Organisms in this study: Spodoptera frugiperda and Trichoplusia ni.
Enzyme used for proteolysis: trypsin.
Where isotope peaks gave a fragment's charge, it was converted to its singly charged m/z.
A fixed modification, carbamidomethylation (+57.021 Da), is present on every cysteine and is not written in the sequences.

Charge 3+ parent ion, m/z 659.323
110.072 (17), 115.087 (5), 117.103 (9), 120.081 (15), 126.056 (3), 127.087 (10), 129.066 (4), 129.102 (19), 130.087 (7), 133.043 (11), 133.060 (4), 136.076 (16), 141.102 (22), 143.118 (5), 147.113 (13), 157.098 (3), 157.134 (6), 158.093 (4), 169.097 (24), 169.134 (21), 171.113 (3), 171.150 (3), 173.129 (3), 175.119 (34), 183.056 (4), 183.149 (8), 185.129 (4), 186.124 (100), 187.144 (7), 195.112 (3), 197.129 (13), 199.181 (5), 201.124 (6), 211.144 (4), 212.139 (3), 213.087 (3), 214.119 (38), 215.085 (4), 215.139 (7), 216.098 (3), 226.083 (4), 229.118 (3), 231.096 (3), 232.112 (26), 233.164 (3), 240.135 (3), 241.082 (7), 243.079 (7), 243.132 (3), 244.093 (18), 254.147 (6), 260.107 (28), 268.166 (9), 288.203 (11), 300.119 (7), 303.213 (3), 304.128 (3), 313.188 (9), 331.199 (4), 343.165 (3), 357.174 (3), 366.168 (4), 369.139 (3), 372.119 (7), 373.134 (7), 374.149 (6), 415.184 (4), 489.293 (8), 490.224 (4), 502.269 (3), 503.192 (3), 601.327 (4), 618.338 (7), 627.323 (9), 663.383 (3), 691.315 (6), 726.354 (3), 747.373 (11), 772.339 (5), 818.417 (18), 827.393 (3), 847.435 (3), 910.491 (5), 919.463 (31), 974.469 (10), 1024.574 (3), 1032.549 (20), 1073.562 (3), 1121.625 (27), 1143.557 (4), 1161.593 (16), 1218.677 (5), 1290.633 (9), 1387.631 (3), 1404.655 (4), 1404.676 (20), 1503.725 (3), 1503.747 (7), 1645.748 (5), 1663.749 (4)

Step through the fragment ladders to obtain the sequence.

The 3+ precursor ion, m/z 659.323, has neutral mass 1974.947 Da.

The y ladder begins at 19.018 (water plus a proton) and is read from the C-terminus:
y1 175.119: +156.101 = R
y2 303.213: +128.094 = K
y3 489.293: +186.080 = W
y4 618.338: +129.045 = E
y5 747.373: +129.035 = E
y6 818.417: +71.044 = A
y7 919.463: +101.046 = T
y8 1032.549: +113.086 = L/I
y9 1161.593: +129.044 = E
y10 1290.633: +129.040 = E
y11 1404.676: +114.043 = N
y12 1503.747: +99.071 = V
Subtract the last y ion from the whole peptide (MH+): 472.21 = a gap of unknown composition

From a start of one proton (1.007), the b ions read from the N-terminal end:
b2 214.119: +213.112 = possibly G + R, or N + V
b3 313.188: +99.069 = V

b 313.188 plus y 1503.747 differs from the neutral mass plus two protons by 160.03 = C(+57.02)

Combined: {213.112}VCVNEELTAEEWKR. These steps give only the mass of each gap. Any L could be I.

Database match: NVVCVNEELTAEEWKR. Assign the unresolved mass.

NV accounts for the 213.112 gap (calc. 213.111).
Whole peptide: calculated 1974.947 Da, measured 1974.947.

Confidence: high
Peak labels: 133.043 -> imm. C(cam), 158.093 -> y1-NH3, 175.119 -> y1, 186.124 -> a2, 214.119 -> b2, 303.213 -> y2, 313.188 -> b3, 373.134 -> internal NEE, 374.149 -> internal CVN, 489.293 -> y3, 503.192 -> internal CVNE, 618.338 -> y4, 747.373 -> y5, 818.417 -> y6, 919.463 -> y7, 1032.549 -> y8, 1161.593 -> y9, 1290.633 -> y10, 1404.676 -> y11, 1503.747 -> y12